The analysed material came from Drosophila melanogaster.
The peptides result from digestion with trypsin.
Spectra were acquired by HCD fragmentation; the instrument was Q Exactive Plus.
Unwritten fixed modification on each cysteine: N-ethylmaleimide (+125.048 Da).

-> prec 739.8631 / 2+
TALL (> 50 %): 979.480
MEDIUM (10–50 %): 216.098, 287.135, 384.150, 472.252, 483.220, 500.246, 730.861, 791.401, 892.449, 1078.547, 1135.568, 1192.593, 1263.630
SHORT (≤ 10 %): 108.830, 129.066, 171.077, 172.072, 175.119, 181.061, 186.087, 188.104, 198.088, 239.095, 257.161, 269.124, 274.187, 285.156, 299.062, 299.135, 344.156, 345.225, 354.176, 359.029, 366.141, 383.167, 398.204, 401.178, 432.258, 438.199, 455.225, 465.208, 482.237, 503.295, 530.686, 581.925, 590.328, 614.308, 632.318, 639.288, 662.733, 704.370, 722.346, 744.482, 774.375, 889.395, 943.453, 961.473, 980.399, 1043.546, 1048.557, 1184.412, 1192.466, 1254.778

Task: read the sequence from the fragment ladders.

The precursor is at m/z 739.8631, its charge is 2+, and its neutral mass is 1477.712 Da.

Here is the y series, read from the C-terminus and starting from water plus a proton (19.018):
y1 175.119: +156.101 = R
y2 274.187: +99.068 = V
y3 345.225: +71.038 = A
y4 432.258: +87.033 = S
y5 503.295: +71.037 = A
y6 590.328: +87.033 = S
y7 704.370: +114.042 = N
y8 791.401: +87.031 = S
y9 892.449: +101.048 = T
y10 979.480: +87.031 = S
y11 1078.547: +99.067 = V
y12 1135.568: +57.021 = G
y13 1192.593: +57.025 = G
y14 1263.630: +71.037 = A
Gap from the last y ion to MH+: 215.09 = a mass that would fit N + T, or Q + S

The b ladder begins at 1.007 (a proton) and is read from the N-terminus:
b2 216.098: +215.091 = a mass that would fit N + T, or Q + S
b3 287.135: +71.037 = A
b4 344.156: +57.021 = G
b5 401.178: +57.022 = G
b6 500.246: +99.068 = V
b 889.395: +389.149 = an unresolved gap

Partial sequence: [215.091 Da]AGGVSTSNSASAVR.

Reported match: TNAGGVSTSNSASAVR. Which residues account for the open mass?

The gap of 215.091 is TN, calculated 215.091.
Its calculated mass is 1477.712 Da, and the precursor gives 1477.712.

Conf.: firm
Assignments:
y10: 979.480
y13: 1192.593
b2: 216.098
y9: 892.449
y8: 791.401
y12: 1135.568
y14: 1263.630
b3: 287.135
b5-NH3: 384.150
y11: 1078.547
b6-NH3: 483.220
b6: 500.246
p-H2O²⁺: 730.861
a6: 472.252
y7: 704.370
y1: 175.119
b5: 401.178
y2-NH3: 257.161
y4: 432.258
b6-H2O: 482.237
y10-H2O: 961.473
y2: 274.187
y14²⁺: 632.318
y6: 590.328
b3-H2O: 269.124
b4: 344.156
y5: 503.295
y8-NH3: 774.375
int(AGGV): 285.156
int(AG): 129.066
b5-H2O: 383.167
y3: 345.225
int(NA): 186.087
a2: 188.104
b2-H2O: 198.088
b10: 889.395